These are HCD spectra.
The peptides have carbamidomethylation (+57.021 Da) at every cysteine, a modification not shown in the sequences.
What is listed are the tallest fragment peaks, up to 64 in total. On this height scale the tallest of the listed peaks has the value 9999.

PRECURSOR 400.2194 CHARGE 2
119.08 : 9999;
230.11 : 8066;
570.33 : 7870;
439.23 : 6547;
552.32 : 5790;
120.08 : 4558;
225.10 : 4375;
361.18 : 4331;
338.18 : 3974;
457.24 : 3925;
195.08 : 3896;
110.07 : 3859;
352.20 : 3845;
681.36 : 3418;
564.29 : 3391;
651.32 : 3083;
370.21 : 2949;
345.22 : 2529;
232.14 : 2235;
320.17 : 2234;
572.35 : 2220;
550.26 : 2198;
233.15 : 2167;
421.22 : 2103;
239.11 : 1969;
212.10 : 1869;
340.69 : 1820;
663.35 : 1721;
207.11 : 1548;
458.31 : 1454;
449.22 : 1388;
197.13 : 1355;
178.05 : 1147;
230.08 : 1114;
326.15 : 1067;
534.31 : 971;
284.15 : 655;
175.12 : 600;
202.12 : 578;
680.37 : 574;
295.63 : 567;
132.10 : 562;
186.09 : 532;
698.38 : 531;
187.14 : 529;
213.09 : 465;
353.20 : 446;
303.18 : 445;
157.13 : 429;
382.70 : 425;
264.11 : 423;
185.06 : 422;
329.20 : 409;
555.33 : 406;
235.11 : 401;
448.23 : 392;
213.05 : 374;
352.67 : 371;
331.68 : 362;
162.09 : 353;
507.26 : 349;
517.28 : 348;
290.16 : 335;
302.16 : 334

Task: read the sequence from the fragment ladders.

For precursor m/z 400.2194 and charge 2+: neutral mass 798.424 Da.

The y ladder begins at 19.018 (water plus a proton) and is read from the C-terminus:
y1 132.10: +113.08 = L/I
y2 233.15: +101.05 = T
y3 370.21: +137.06 = H
y4 457.24: +87.03 = S
y5 570.33: +113.09 = L/I
y6 698.38: +128.05 = Q
Spacing between the final y ion and MH+: 101.05 = T

The peptide that matches is TQLSHTL, with a calculated mass of 798.424 Da. These steps cannot tell L from I.

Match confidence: firm
Fragment ions:
y1: 132.10
y2: 233.15
y3: 370.21
y4: 457.24
y5: 570.33
y6: 698.38
b2: 230.11
b5²⁺: 284.15
y4-H2O: 439.23
y5-H2O: 552.32
y6-H2O: 680.37
y6-NH3: 681.36
y6-H2O²⁺: 340.69
b2-H2O: 212.10
b2-NH3: 213.09
b5-NH3: 550.26
a2: 202.12
internal-SH: 225.10
internal-HT: 239.11
internal-LSH-H2O: 320.17
internal-SHT: 326.15
internal-LSH: 338.18
Imm-H: 110.07